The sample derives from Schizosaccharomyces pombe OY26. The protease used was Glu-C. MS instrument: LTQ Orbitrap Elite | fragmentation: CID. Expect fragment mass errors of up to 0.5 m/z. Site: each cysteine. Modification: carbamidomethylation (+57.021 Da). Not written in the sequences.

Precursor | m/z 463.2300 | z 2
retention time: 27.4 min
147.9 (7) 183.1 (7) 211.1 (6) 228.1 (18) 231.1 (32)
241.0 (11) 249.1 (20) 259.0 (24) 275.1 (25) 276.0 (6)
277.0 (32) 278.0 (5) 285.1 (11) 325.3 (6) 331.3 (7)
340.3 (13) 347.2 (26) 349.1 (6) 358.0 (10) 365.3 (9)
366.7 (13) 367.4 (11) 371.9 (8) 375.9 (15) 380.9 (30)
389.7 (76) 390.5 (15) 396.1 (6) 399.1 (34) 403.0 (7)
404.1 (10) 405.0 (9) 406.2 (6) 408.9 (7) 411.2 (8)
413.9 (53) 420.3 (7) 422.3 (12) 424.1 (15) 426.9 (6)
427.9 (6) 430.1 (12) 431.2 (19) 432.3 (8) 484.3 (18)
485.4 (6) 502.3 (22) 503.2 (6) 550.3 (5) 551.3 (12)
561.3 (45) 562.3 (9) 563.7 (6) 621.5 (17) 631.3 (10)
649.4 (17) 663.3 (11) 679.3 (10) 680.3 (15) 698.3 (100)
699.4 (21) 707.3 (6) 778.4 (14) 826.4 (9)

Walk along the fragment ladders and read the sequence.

For the precursor at m/z 463.2300 in charge state 2+, the neutral mass is 924.445 Da.

y series from the C-terminal end, starting value H2O + H+ (19.018):
y1 147.9: +128.9 = E
y2 277.0: +129.1 = E
y3 424.1: +147.1 = F
y4 561.3: +137.2 = H
y5 698.3: +137.0 = H
y6 826.4: +128.1 = K/Q
Whole peptide (MH+) minus the last y ion: 99.1 = V

The b-ion series, read from the N-terminus, with a start of 1.007 (one proton):
b2 228.1: +227.1 = tentatively A + R, or K/Q + V, or L/I + N, order unknown
b3 365.3: +137.2 = H
b4 502.3: +137.0 = H
b5 649.4: +147.1 = F
b6 778.4: +129.0 = E
Interval from the last b ion to the full peptide (MH+ less H2O): 129.0 = E

Assigned peptide VKHHFEE, theoretical mass 924.445 Da. The masses do not tell K from Q, so that choice is not read from the ladders.

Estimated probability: 0.99
Ion assignments: y1 147.9, b2-NH3 211.1, b2 228.1, y2 277.0, b3-H2O 347.2, b3 365.3, b6²⁺ 389.7, y6²⁺ 413.9, y3 424.1, b4-H2O 484.3, b4-H2O iso1 485.4, b4 502.3, b4 iso1 503.2, y4 561.3, y4 iso1 562.3, b5-H2O 631.3, b5 649.4, y5-H2O 680.3, y5 698.3, y5 iso1 699.4, b6 778.4, y6 826.4